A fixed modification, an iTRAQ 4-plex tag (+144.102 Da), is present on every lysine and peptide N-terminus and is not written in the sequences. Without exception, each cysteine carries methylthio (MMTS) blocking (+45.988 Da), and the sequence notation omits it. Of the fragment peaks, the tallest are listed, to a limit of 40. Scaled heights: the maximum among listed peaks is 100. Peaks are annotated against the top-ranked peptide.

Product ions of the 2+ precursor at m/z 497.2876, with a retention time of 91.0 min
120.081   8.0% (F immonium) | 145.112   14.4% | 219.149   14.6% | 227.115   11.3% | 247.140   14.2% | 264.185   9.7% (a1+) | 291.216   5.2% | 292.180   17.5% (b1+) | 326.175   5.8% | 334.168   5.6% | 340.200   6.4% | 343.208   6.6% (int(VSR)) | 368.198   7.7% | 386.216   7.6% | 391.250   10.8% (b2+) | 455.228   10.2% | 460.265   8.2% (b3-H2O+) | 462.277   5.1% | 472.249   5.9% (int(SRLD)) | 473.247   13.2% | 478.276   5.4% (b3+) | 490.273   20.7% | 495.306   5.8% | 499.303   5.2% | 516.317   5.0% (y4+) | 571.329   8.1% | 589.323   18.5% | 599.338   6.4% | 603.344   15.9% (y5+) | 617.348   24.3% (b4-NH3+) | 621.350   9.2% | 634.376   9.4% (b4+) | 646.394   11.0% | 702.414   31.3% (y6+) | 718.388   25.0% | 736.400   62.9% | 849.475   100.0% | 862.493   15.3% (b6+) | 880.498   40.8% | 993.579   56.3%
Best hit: FVSRLDI
Reliability: very strong
Formula: C43[13C]3H76N11[15N]O12 | Explained intensity: 26% | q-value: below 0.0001 | Protein match: DNA gyrase subunit B (gyrB, A0A2W1KF35) | Taxon: Acidithiobacillus ferrooxidans

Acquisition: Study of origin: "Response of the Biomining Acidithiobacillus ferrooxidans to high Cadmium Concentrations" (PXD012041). The origin of the sample is Acidithiobacillus ferrooxidans ATCC 53993. Conditions of this sample: strain: ATCC 53993; material: cells; itraq mix: control (114), adapted to 100 mM CdSO4 (115), 60 min shock in 75 mM CdSO4 (116). The digestion used trypsin. Run on TripleTOF 5600.